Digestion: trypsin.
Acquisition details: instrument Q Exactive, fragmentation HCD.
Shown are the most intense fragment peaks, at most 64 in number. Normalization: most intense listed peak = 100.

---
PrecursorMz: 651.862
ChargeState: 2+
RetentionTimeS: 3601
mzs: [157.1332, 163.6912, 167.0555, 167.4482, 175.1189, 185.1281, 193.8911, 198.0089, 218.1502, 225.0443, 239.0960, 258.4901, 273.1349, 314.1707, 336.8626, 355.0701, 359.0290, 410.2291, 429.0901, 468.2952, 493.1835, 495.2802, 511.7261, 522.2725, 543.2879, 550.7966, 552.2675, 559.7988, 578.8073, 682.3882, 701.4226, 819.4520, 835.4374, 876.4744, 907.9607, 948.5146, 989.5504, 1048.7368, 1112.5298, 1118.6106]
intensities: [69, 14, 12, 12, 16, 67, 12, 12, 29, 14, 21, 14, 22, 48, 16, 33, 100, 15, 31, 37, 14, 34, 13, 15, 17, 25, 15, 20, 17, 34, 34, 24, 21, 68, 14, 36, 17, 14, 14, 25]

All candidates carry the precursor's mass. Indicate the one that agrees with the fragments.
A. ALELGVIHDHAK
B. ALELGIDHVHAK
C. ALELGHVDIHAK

(C)

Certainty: high
Ion assignments:
mz,ion
218.1502,y2
468.2952,y4
682.3882,y6
819.4520,y7
410.2291,y7^2+
876.4744,y8
989.5504,y9
495.2802,y9^2+
1118.6106,y10
559.7988,y10^2+
185.1281,b2
314.1707,b3
835.4374,b8
948.5146,b9
543.2879,b10^2+
578.8073,b11^2+
550.7966,y10-H2O^2+
157.1332,a2